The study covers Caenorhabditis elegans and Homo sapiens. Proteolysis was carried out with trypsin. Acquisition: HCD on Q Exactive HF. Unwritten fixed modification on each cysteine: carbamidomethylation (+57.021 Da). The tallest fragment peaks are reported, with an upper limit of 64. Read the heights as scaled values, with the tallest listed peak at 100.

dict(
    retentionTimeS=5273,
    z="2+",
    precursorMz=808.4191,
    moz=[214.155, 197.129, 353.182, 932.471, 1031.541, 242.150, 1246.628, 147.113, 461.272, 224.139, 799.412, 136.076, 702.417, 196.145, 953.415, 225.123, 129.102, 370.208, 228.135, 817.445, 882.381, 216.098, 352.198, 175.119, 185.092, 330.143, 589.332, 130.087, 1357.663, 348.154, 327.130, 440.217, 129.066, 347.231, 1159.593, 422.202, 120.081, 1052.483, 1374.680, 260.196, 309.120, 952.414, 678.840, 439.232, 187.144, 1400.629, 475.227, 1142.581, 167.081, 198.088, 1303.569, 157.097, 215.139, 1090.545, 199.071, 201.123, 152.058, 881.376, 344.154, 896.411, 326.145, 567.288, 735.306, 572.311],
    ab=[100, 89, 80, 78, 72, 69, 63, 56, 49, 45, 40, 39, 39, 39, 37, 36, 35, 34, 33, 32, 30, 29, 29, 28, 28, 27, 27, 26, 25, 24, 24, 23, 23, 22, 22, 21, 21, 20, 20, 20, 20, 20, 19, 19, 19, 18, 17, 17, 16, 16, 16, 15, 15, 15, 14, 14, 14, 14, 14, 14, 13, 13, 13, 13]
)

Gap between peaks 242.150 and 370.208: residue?
It works out to 128.058, which fits glutamine (Q) (residue mass 128.059).

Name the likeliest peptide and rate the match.
QLQSQVDDLQNSIK
Est. probability: 99%

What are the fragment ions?
y1-H2O	129.102
y1-NH3	130.087
y1	147.113
QS-H2O internal	198.088
SI internal	201.123
a2	214.155
QS internal	216.098
b2-H2O	224.139
b2-NH3	225.123
QV internal	228.135
b2	242.150
y2	260.196
QSQ-H2O internal	326.145
QNS internal	330.143
QSQ internal	344.154
y3	347.231
b3-H2O	352.198
b3-NH3	353.182
b3	370.208
b4-H2O	439.232
b4-NH3	440.217
y4	461.272
b5-H2O	567.288
y5-NH3	572.311
y5	589.332
y12-H2O++	678.840
y6	702.417
parent-H2O++	799.412
y7	817.445
b8-H2O	896.411
y8	932.471
y9	1031.541
y10-NH3	1142.581
y10	1159.593
y11	1246.628
y12-NH3	1357.663
y12	1374.680

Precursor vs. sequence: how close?
The error is +1.4 ppm, given a calculated m/z of 808.4179.

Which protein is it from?
Peroxisomal membrane protein PEX14 (prx-14, Q93930, Caenorhabditis elegans), residues 129 to 142.

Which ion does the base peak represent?
The peak at m/z 214.155 belongs to a2, i.e. the first 2 residues (QL), charge 1+, minus CO.